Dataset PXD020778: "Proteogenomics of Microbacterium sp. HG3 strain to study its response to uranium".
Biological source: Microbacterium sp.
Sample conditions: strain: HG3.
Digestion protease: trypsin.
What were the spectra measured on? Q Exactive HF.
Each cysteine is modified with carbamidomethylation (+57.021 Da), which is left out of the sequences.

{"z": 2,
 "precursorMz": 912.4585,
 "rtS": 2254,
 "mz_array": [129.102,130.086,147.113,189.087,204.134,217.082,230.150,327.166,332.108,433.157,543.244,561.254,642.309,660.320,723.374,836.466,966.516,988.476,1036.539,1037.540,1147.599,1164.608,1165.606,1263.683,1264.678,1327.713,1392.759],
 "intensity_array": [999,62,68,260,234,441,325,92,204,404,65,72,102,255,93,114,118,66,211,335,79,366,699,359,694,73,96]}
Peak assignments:
147.113: y1 +K
204.134: y2 +G
723.374: y6
836.466: y7 +L
1036.539: y9 +AE
1164.608: y10 +Q
1263.683: y11 +V
217.082: b2 +SE
332.108: b3 +D
433.157: b4 +T
561.254: b5 +K
660.320: b6 +V
988.476: b9 +QAE
129.102: y1-18
130.086: y1-17
543.244: b5-18
642.309: b6-18
189.087: a2
230.150: int(TK)
Proposed sequence: SEDTKVQAELRESFGK
ID confidence: 0.99
Precursor mass error: -2.0 ppm; Precursor neutral mass: 1822.902 Da; Residues the ladder does not order: S1-E2, A8-E9, R11-F14